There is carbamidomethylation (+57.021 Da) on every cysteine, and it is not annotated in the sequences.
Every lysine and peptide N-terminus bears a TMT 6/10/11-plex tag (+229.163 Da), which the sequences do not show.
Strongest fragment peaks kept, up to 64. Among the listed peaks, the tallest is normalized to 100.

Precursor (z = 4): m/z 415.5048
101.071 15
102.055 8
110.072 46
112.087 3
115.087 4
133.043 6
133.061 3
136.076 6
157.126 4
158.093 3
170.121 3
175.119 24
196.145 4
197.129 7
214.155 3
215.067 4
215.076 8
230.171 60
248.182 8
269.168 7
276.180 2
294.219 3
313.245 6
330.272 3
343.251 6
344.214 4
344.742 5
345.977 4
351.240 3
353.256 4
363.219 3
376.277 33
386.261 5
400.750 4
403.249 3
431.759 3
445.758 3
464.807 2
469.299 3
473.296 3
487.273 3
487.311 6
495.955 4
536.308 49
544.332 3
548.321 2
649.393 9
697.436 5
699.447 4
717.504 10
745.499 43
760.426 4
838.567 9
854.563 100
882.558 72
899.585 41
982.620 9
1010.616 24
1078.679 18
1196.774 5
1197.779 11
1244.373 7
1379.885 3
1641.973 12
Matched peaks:
mz,ion
376.277,y1
536.308,y2
649.393,y3
294.219,b1^2
344.742,b2^2
745.499,b3
882.558,b4
1010.616,b5
760.426,y4-NH3
717.504,a3
854.563,a4
982.620,a5
101.071,immonium Q
110.072,immonium H
133.043,immonium C(cam)
230.171,tag ion
Ranking:
#1 KTGHQICK [99%]
Modifications: only the fixed ones
Formula: C64[13C]12H130N17[15N]3O18S
Explained intensity: 63%
Bond coverage: 7 of 7
Order not fixed by the main ion series: none

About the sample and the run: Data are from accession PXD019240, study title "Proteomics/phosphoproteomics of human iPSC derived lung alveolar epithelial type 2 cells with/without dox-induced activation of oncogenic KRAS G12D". Source organism: Homo sapiens. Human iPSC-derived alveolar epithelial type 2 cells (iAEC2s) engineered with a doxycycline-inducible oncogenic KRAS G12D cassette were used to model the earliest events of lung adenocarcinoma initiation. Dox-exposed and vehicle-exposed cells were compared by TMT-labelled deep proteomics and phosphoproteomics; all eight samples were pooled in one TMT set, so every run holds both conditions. Conditions of this sample: strain: iPSC line with NKX2-1 GFP and SFTPC tdTomato reporters; material: iPSC-derived alveolar epithelial type 2 cells; genotype: doxycycline-inducible KRAS G12D in AAVS1; extract: whole proteome; tmt mix: doxycycline vs vehicle. Digested with trypsin. Measured on Q Exactive HF-X. Processing: isotope clusters collapsed and converted to charge 1; other peaks left as measured.